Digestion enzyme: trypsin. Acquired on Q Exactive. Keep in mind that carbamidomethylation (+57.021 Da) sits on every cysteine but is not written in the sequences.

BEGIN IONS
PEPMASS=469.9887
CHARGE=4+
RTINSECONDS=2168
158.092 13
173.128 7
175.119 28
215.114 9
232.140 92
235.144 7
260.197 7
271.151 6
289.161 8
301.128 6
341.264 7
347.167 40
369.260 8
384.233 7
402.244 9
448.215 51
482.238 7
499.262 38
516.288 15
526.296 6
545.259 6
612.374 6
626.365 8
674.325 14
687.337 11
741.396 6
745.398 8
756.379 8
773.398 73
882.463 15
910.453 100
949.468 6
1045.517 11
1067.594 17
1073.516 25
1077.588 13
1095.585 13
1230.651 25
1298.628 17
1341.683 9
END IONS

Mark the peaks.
[(175.119, "y1 +R"), (232.140, "y2 +G"), (347.167, "y3 +D"), (448.215, "y4 +T"), (674.325, "b6"), (773.398, "b7 +V"), (910.453, "b8 +H"), (1073.516, "b9 +Y"), (158.092, "y1-NH3"), (215.114, "y2-NH3"), (687.337, "y7-H2O"), (949.468, "y9-H2O"), (1298.628, "b12-H2O"), (745.398, "a7"), (882.463, "a8"), (1045.517, "a9"), (301.128, "int(HY)")]

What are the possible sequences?
KGQTCVVHYVGSLTDGR, 99%
Apparently also in the isolation window: RNLDIERPTYTNLNR (4+, m/z 469.50): b2 271.151, y2 289.161, b3 384.233, y3 402.244, b4 499.262, y4 516.288, b9 1095.585